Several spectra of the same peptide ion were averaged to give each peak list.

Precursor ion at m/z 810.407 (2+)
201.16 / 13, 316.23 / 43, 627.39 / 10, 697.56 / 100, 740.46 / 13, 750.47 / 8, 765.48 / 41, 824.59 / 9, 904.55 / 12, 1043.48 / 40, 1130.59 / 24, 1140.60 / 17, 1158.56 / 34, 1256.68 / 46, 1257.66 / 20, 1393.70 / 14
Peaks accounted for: 697.56 (y_12++) | 740.46 (b_6) | 765.48 (y_7) | 1043.48 (y_9) | 1130.59 (b_10) | 1140.60 (y_10-NH3) | 1256.68 (y_11) | 1257.66 (y_11 iso1) | 1393.70 (y_12)
Candidate: IIHVNYDGFAEDVK
Confidence: 90%
Modified residues: none
Calculated mass: 1618.7991 Da
Matched intensity: 71%
Stretches of unproven order: V4-N5, G8-A10, E11-K14

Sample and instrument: Sample: Zea mays. The fragments were produced by HCD. Fragments were measured at unit resolution, so match them within 0.5 m/z.